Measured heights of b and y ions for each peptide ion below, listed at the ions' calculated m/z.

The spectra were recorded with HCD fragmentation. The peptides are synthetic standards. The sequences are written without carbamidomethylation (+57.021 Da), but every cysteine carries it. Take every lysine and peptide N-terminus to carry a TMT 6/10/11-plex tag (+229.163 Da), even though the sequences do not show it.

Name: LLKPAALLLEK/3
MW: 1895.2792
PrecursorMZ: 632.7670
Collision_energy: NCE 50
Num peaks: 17
343.254 999 b(1)
376.276 380 y(1)
407.302 160 b(3)^2
456.338 509 b(2)
491.347 220 b(5)^2
505.318 160 y(2)
526.865 180 b(6)^2
583.407 40 b(7)^2
618.402 140 y(3)
696.491 20 b(9)^2
731.486 80 y(4)
813.596 90 b(3)
844.570 30 y(5)
915.608 30 y(6)
981.686 40 b(5)
1052.723 40 b(6)
1083.698 30 y(8)

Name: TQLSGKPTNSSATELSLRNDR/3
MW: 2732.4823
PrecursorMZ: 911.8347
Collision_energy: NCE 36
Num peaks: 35
175.119 836 y(1)
290.146 36 y(2)
331.218 200 b(1)
404.189 73 y(3)
437.249 127 y(7)^2
459.276 200 b(2)
537.340 400 b(6)^2
572.361 127 b(3)
587.812 18 y(10)^2
636.390 55 b(8)^2
659.393 91 b(4)
674.844 36 y(12)^2
693.411 145 b(9)^2
716.414 36 b(5)
731.866 18 y(13)^2
736.927 91 b(10)^2
760.406 36 y(6)
780.443 73 b(11)^2
815.962 91 b(12)^2
830.916 145 y(15)^2
866.486 73 b(13)^2
873.490 73 y(7)
931.007 164 b(14)^2
987.549 73 b(15)^2
1031.065 73 b(16)^2
1038.056 55 y(17)^2
1073.672 145 b(6)
1081.572 127 y(18)^2
1138.114 91 y(19)^2
1165.658 73 b(18)^2
1174.617 73 y(10)
1202.143 236 y(20)^2
1222.679 55 b(19)^2
1280.193 999 b(20)^2
1660.825 18 y(15)

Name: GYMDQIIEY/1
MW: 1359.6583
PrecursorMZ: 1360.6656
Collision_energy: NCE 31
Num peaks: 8
287.192 80 b(1)
450.255 150 b(2)
581.295 130 b(3)
696.322 949 b(4)
824.381 999 b(5)
937.465 739 b(6)
1050.549 390 b(7)
1179.592 260 b(8)

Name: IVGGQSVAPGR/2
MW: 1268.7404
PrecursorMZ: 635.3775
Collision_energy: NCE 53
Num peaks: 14
175.119 759 y(1)
232.140 90 y(2)
329.193 500 y(3)
343.254 999 b(1)
400.230 210 y(4)
442.323 360 b(2)
499.344 240 b(3)
556.366 310 b(4)
586.331 50 y(6)
684.424 290 b(5)
771.456 150 b(6)
828.432 50 y(9)
870.525 10 b(7)
927.501 40 y(10)

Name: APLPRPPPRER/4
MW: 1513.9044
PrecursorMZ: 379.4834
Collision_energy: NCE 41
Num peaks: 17
175.119 210 y(1)
279.161 20 y(4)^2
301.207 999 b(1)
304.162 50 y(2)
327.688 140 y(5)^2
335.530 20 y(8)^3
376.214 190 y(6)^2
382.753 110 b(5)^2
398.260 80 b(2)
405.575 60 y(10)^3
431.279 50 b(6)^2
502.791 30 y(8)^2
511.344 110 b(3)
557.315 40 y(4)
607.859 20 y(10)^2
654.368 60 y(5)
751.421 70 y(6)

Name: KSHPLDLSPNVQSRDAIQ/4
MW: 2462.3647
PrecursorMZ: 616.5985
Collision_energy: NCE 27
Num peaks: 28
147.076 682 y(1)
260.160 50 y(2)
379.566 83 b(6)^3
406.263 100 b(3)^2
409.212 17 y(7)^2
417.260 33 b(7)^3
446.271 83 b(8)^3
478.622 67 b(9)^3
511.332 50 b(5)^2
516.636 150 b(10)^3
549.659 100 b(11)^3
564.294 183 y(10)^2
568.845 233 b(6)^2
602.326 50 y(5)
607.810 50 y(11)^2
668.903 599 b(8)^2
673.390 33 b(14)^3
689.358 183 y(6)
711.732 83 b(15)^3
735.411 616 b(16)^3
773.106 999 b(17)^3
774.451 350 b(10)^2
811.519 33 b(3)
817.416 216 y(7)
823.985 50 b(11)^2
916.485 67 y(8)
1030.528 17 y(9)
1127.580 33 y(10)

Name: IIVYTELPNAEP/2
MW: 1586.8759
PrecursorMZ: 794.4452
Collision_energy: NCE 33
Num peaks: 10
116.071 190 y(1)
245.113 60 y(2)
343.254 90 b(1)
456.338 170 b(2)
527.246 90 y(5)
555.407 280 b(3)
718.470 180 b(4)
819.518 170 b(5)
948.560 929 b(6)
1061.644 999 b(7)

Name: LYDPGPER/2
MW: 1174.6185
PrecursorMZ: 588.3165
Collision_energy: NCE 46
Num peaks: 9
175.119 410 y(1)
343.254 280 b(1)
401.214 50 y(3)
458.236 50 y(4)
506.318 130 b(2)
555.289 999 y(5)
621.345 390 b(3)
718.397 20 b(4)
775.419 60 b(5)

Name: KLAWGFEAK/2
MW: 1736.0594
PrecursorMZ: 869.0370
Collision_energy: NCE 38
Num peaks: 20
376.276 500 y(1)
447.313 549 y(2)
507.829 50 b(5)^2
576.355 170 y(3)
581.363 60 b(6)^2
587.428 999 b(1)
645.884 70 b(7)^2
681.403 30 b(8)^2
700.512 440 b(2)
723.424 140 y(4)
771.549 549 b(3)
780.445 410 y(5)
957.629 240 b(4)
966.525 310 y(6)
1014.650 150 b(5)
1037.562 260 y(7)
1150.646 290 y(8)
1161.719 100 b(6)
1290.761 250 b(7)
1361.798 100 b(8)

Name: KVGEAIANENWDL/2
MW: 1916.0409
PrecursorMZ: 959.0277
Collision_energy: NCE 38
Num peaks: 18
247.129 27 y(2)
433.208 27 y(3)
528.845 999 b(6)^2
564.363 835 b(7)^2
587.428 479 b(1)
621.385 849 b(8)^2
685.906 616 b(9)^2
686.497 110 b(2)
742.927 411 b(10)^2
835.967 27 b(11)^2
872.561 397 b(4)
893.480 68 b(12)^2
943.598 493 b(5)
1056.682 287 b(6)
1127.719 164 b(7)
1241.762 123 b(8)
1370.804 55 b(9)
1484.847 55 b(10)

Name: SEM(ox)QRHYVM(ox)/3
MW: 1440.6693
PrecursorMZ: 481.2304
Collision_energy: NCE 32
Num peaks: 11
166.053 629 y(1)
265.122 120 y(2)
317.202 20 b(1)
439.224 340 b(5)^2
446.245 120 b(2)
507.753 969 b(6)^2
589.285 999 b(7)^2
638.819 460 b(8)^2
721.345 50 y(5)
877.440 80 b(5)
1014.499 20 b(6)

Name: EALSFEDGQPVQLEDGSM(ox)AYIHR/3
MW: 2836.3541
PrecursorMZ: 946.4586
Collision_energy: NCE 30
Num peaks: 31
175.119 200 y(1)
312.178 150 y(2)
359.213 90 b(1)
425.262 140 y(3)
430.250 130 b(2)
475.729 20 y(8)^2
543.334 370 b(3)
588.325 90 y(4)
630.366 410 b(4)
654.306 20 y(11)^2
659.362 100 y(5)
718.335 50 y(12)^2
777.434 350 b(5)
806.398 40 y(6)
816.396 140 y(14)^2
893.430 50 y(7)
906.477 390 b(6)
950.451 190 y(8)
1021.504 390 b(7)
1065.478 180 y(9)
1078.525 230 b(8)
1194.521 250 y(10)
1206.584 999 b(9)
1303.637 30 b(10)
1307.605 210 y(11)
1402.705 80 b(11)
1435.663 130 y(12)
1530.764 20 b(12)
1534.732 50 y(13)
1631.785 90 y(14)
1643.848 20 b(13)

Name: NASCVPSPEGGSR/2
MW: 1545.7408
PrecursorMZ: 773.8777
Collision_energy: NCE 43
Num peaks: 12
175.119 529 y(1)
344.213 959 b(1)
376.194 909 y(4)
415.250 490 b(2)
502.282 430 b(3)
602.289 290 y(6)
662.313 999 b(4)
761.381 460 b(5)
786.374 819 y(8)
885.442 200 y(9)
945.466 200 b(7)
1132.505 290 y(11)

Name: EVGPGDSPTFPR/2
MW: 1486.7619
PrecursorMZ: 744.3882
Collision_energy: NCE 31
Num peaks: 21
175.119 60 y(1)
272.172 150 y(2)
359.213 639 b(1)
419.240 50 y(3)
458.281 340 b(2)
487.241 10 y(9)^2
515.303 220 b(3)
520.288 10 y(4)
617.341 90 y(5)
669.377 30 b(5)
704.373 999 y(6)
784.404 579 b(6)
819.400 20 y(7)
871.436 120 b(7)
876.421 10 y(8)
973.474 90 y(9)
1030.495 200 y(10)
1069.536 60 b(9)
1129.564 160 y(11)
1216.605 50 b(10)
1313.657 10 b(11)